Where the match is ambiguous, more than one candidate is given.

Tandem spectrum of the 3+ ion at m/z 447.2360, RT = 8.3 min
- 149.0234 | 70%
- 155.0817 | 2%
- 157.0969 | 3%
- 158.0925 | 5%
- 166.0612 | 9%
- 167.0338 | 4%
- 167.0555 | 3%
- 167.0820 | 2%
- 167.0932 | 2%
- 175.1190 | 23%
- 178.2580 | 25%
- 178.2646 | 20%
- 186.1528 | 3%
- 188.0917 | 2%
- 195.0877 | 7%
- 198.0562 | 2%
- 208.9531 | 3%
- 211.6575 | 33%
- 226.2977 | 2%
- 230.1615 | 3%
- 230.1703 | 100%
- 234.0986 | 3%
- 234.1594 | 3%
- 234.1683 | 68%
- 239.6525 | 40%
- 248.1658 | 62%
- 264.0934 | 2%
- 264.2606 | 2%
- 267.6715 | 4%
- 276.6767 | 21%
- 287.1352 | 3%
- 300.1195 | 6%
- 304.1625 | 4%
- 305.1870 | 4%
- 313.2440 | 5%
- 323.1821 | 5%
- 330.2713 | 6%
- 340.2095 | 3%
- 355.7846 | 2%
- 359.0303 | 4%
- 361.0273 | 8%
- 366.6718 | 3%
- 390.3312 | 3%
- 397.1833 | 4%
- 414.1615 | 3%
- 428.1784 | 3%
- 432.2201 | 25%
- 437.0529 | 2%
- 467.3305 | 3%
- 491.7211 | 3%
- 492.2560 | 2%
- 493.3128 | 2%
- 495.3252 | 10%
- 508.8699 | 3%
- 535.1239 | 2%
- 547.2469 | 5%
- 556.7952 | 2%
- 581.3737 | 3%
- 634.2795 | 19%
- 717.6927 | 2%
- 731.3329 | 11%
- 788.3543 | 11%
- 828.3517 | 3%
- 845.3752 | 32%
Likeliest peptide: [+229.1629]-KHGGPSDQER
Conf.: moderate, 65%
Could also be: K[+229.1629]HGGPSDQER - very low, 30%
Protein match: Superoxide dismutase [Cu-Zn] (Sod1, A0A8C2MAH9) | Location: 71-80 | Taxon: Cricetulus griseus | Observed mass: 1338.686 Da
Assigned peaks (best match): 175.12 -> y1 | 304.16 -> y2 | 432.22 -> y3 | 547.25 -> y4 | 634.28 -> y5 | 731.33 -> y6 | 788.35 -> y7 | 845.38 -> y8 | 491.72 -> y9^2 | 495.33 -> b2 | 248.17 -> b2^2 | 276.68 -> b3^2 | 305.19 -> b4^2 | 158.09 -> y1-NH3 | 287.14 -> y2-NH3 | 828.35 -> y8-NH3 | 239.65 -> b2-NH3^2 | 267.67 -> b3-H2O^2 | 330.27 -> a1 | 467.33 -> a2 | 155.08 -> int GP | 167.09 -> int HG-CO | 195.09 -> int HG | 300.12 -> int PSD | 428.18 -> int PSDQ | 230.17 -> intact tag

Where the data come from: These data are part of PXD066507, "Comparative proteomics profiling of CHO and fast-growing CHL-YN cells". The sample was taken from Cricetulus griseus. Sample conditions: tmt channels: CHO-K1-IgG cells, CHL-YN-IgG cells, lung tissue (triplicates); fraction: 24. Peptides were produced with trypsin as the protease. The instrument in this experiment was Orbitrap Fusion Lumos; ions were fragmented by HCD.